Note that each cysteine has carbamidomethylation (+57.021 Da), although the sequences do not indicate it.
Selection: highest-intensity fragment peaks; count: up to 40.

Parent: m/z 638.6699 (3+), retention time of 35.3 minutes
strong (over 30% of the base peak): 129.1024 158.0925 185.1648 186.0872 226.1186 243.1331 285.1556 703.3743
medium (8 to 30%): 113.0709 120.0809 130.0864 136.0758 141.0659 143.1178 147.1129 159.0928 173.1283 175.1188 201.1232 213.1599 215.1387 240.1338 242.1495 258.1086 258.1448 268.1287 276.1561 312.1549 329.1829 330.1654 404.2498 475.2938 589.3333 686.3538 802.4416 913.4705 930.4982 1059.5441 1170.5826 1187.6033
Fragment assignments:
- 147.1129: y1
- 276.1561: y2
- 404.2498: y3
- 589.3333: y5
- 703.3743: y6
- 802.4416: y7
- 930.4982: y8
- 1059.5441: y9
- 1187.6033: y10
- 186.0872: b2
- 285.1556: b3
- 129.1024: y1-18
- 130.0864: y1-17
- 258.1448: y2-18
- 686.3538: y6-17
- 913.4705: y8-17
- 1170.5826: y10-17
- 268.1287: b3-17
- 158.0925: a2
- 173.1283: internal SL-28
- 185.1648: internal VI-28
- 201.1232: internal SL
- 213.1599: internal VI
- 215.1387: internal IE-28
- 242.1495: internal LQ
- 243.1331: internal IE
- 258.1086: internal QE
- 312.1549: internal IES-18
- 329.1829: internal SLQ
- 330.1654: internal IES
Shortlist:
- NAVIESLQEQVNNAKEK, probability 0.99
Chemical formula: C80H136N24O30
Precursor mass error: +1.3 ppm
Share of listed intensity explained: 82%
Observed mass: 1912.988 Da
Order not shown by the fragments: N1-A2, I4-L7, N13-A14

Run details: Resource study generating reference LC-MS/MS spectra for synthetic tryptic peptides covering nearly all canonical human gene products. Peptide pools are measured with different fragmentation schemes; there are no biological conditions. Recorded for this sample: run type: standard. The fragmentation method was HCD. No biological sample was used; the peptides were synthesised.